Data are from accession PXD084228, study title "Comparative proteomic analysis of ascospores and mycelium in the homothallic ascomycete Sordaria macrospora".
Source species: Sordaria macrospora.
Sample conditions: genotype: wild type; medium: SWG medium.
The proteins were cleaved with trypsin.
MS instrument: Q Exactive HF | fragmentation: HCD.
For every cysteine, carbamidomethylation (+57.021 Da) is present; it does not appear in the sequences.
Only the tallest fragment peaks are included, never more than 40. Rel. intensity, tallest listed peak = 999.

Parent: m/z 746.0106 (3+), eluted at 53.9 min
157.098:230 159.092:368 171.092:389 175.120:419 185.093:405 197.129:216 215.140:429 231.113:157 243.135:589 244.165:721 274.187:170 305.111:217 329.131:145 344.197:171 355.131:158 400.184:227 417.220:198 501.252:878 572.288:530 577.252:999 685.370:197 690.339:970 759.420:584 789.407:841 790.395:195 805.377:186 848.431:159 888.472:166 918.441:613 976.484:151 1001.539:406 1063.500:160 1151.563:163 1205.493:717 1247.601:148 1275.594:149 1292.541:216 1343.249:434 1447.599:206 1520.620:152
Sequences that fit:
1. [Formyl]-YYGGNQHIDEIEVLCQNR - fairly confident
Molecular formula: C95H142N28O33S | Error: +3.8 ppm | Intensity explained: 53% | Bond coverage: 9 of 17 | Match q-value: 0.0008 | Protein match: Serine hydroxymethyltransferase (SMACR_03713, A0A8S9A4H1) | Position in protein: 154-171 | Taxon: Sordaria macrospora | Observed mass: 2235.010 Da
Annotated peaks: y1+ at 175.120, internal-EI-CO at 215.140, internal-EI at 243.135, b2+ at 355.131, y3+ at 417.220, internal-VLCQ at 501.252, y9-NH3++ at 572.288, y4+ at 577.252, y5+ at 690.339, y6+ at 789.407, y7+ at 918.441, b10+ at 1205.493, y10+ at 1275.594, b12+ at 1447.599